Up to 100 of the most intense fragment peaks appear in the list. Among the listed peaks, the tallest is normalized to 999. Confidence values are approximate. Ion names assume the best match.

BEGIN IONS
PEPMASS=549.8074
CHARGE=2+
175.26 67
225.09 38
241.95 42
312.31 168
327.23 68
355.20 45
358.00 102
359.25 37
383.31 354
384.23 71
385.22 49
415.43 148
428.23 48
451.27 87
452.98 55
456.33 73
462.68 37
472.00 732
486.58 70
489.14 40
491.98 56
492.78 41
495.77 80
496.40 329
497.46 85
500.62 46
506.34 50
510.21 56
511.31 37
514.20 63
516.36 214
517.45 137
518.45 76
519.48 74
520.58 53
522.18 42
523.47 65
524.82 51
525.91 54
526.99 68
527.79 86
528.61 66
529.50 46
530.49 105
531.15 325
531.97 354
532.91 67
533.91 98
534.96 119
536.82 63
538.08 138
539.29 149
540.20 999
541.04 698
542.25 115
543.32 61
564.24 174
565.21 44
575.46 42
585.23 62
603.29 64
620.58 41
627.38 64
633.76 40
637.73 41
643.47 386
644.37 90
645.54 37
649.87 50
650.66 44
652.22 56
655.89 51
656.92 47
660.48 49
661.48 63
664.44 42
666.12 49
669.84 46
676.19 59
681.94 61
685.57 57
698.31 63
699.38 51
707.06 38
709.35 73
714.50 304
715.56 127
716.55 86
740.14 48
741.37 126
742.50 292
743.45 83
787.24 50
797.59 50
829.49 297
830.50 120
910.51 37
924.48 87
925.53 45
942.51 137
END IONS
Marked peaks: y1 +R 175.26, y2 +H 312.31, y3 +A 383.31, y4 +I 496.40, y5 +F 643.47, y6 +A 714.50, y6 2+ 358.00, y7 +D 829.49, y7 2+ 415.43, y8 +L 942.51, y8 2+ 472.00, b5 456.33, b9 924.48, y3 M+1 384.23, y4 M+1 497.46, y5 M+1 644.37, y6 M+1 715.56, y7 M+1 830.50
Match: GVLDAFIAHR (0.99)
PTMs: none; Calculated mass: 1097.5982 Da; Matched intensity: 32%; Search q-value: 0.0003; Observed mass: 1097.600 Da

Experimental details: The study covers Bathymodiolus thermophilus and Bathymodiolus azoricus. Conditions of this sample: material: gill tissue. Proteins were subjected to digestion with trypsin. Low-resolution MS/MS; allow 0.5 m/z on fragment masses.